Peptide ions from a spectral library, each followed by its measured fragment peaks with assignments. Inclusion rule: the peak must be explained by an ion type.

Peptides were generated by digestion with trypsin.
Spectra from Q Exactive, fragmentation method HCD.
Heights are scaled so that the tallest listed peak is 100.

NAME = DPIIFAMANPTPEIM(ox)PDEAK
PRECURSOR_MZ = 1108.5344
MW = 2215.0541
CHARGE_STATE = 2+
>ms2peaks
183.149/24 [PI-CO internal];185.092/7 [a2];211.144/33 [PI internal];213.087/26 [b2];218.149/8 [y2];219.112/5 [FA internal];227.102/9 [PE internal];261.159/8 [IF internal];298.175/8 [a3];308.160/13 [b3-H2O];
324.228/25 [PII internal];326.170/100 [b3];329.182/7 [y3-H2O];332.196/10 [IFA internal];340.186/9 [PEI internal];342.129/9 [PDE internal];347.192/6 [y3];411.259/10 [a4];413.166/10 [PDEA internal];425.203/5 [PTPE internal];
439.254/42 [b4];471.296/9 [PIIF internal];487.221/13 [PEIM(ox) internal];542.334/11 [PIIFA internal];559.272/60 [y5];586.323/28 [b5];642.308/18 [y6-CH4SO];657.360/56 [b6];685.322/8 [PTPEIM(ox) internal];706.306/19 [y6];
755.392/7 [y7-CH4SO];788.399/17 [b7];819.389/8 [y7];859.436/16 [b8];981.487/32 [y9-CH4SO];1045.485/35 [y9];1179.588/39 [y11-CH4SO];1225.575/5 [y11-H2O];1243.586/46 [y11];1293.632/12 [y12-CH4SO];
1357.631/12 [y12];1358.633/14 [y12 M+1];1364.668/9 [y13-CH4SO];1365.669/9 [y13-CH4SO M+1];1428.667/9 [y13];1429.671/11 [y13 M+1];1495.706/7 [y14-CH4SO];1496.710/7 [y14-CH4SO M+1];1559.706/7 [y14];1560.705/7 [y14 M+1];
1630.744/5 [y15];1631.743/6 [y15 M+1];1713.813/6 [y16-CH4SO];1714.815/9 [y16-CH4SO M+1]
Probability: 99%

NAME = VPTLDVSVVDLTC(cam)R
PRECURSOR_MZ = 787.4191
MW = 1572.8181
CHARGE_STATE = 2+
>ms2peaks
169.133/33 [a2];171.113/18 [PT-CO internal];175.119/24 [y1];181.097/16 [PT-H2O internal];187.144/7 [TL-CO internal];197.128/30 [b2];199.107/32 [PT internal];201.123/8 [LD-CO internal];215.139/7 [TL internal];229.118/6 [LD internal];
280.165/17 [b3-H2O];294.181/15 [PTL-H2O internal];298.176/28 [b3];312.192/12 [PTL internal];335.148/6 [y2];427.218/52 [PTLD internal];436.197/7 [y3];498.290/6 [a5];508.276/7 [b5-H2O];526.286/43 [b5];
549.281/51 [y4];664.306/24 [y5];737.884/8 [y13(2+)];763.376/38 [y6];862.443/43 [y7];949.477/100 [y8];1048.541/55 [y9];1163.573/71 [y10];1276.655/29 [y11];1377.707/52 [y12];
1474.764/6 [y13]
Probability: 99%

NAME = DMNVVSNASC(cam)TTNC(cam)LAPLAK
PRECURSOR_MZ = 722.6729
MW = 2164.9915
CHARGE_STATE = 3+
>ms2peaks
169.097/5 [AP internal];183.149/8 [PL-CO internal];186.087/4 [NA internal];186.124/17 [NV-CO internal];200.139/5 [y2-H2O];201.123/3 [y2-NH3];202.082/11 [SN internal];211.144/9 [PL internal];214.119/12 [NV internal];218.150/26 [y2];
219.080/43 [a2];229.064/3 [b2-H2O];246.090/5 [MN internal];247.075/30 [b2];273.119/10 [SNA internal];275.080/4 [NC(cam) internal];282.181/14 [LAP internal];301.151/3 [VSN internal];313.187/4 [NVV internal];331.234/8 [y3];
333.122/3 [a3];343.107/4 [b3-H2O];345.159/6 [MNV internal];353.218/4 [APLA internal];360.151/4 [SNAS internal];361.117/64 [b3];372.188/5 [VSNA internal];376.128/3 [TNC(cam) internal];388.165/4 [NC(cam)L internal];410.276/3 [y4-H2O];
428.287/100 [y4];432.191/14 [a4];460.186/35 [b4];499.324/31 [y5];559.254/9 [b5];612.408/16 [y6];772.438/14 [y7];814.344/3 [b8-NH3];831.368/5 [b8];886.482/19 [y8];
987.530/13 [y9];1088.578/11 [y10];1248.610/6 [y11];1335.642/7 [y12]
Probability: 99%

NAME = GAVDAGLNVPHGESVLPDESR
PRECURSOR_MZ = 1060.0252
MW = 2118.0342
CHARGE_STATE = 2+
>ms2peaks
175.119/7 [y1];228.134/5 [b3];235.119/6 [PH internal];244.093/6 [DAG internal];262.151/14 [y2];285.156/4 [GLN internal];325.150/3 [b4-H2O];343.161/5 [b4];356.193/4 [AGLN internal];357.176/4 [AVDA internal];
384.224/4 [GLNV internal];391.193/23 [y3];414.197/4 [b5];471.220/8 [b6];556.311/4 [a7];566.292/4 [b7-H2O];584.305/8 [b7];586.248/3 [y5-NH3];603.273/40 [y5];613.295/4 [y11(2+)];
661.819/7 [y12(2+)];662.320/9 [y12(2+) M+1];681.320/6 [b8-NH3];698.346/8 [b8];716.358/12 [y6];780.388/8 [b9-NH3];797.415/13 [b9];888.948/3 [y17(2+)];902.456/10 [y8];1051.516/5 [precursor-NH3(2+)];
1052.016/8 [precursor-NH3(2+) M+1];1088.521/18 [y10];1225.584/5 [y11];1226.587/6 [y11 M+1];1304.625/5 [b14];1305.621/6 [b14 M+1];1322.635/100 [y12];1403.691/3 [b15];1404.692/4 [b15 M+1];1421.704/7 [y13];
1422.709/10 [y13 M+1];1516.776/6 [b16];1517.778/11 [b16 M+1];1535.743/8 [y14];1536.746/10 [y14 M+1];1705.851/4 [y16];1706.851/6 [y16 M+1]
Probability: 99%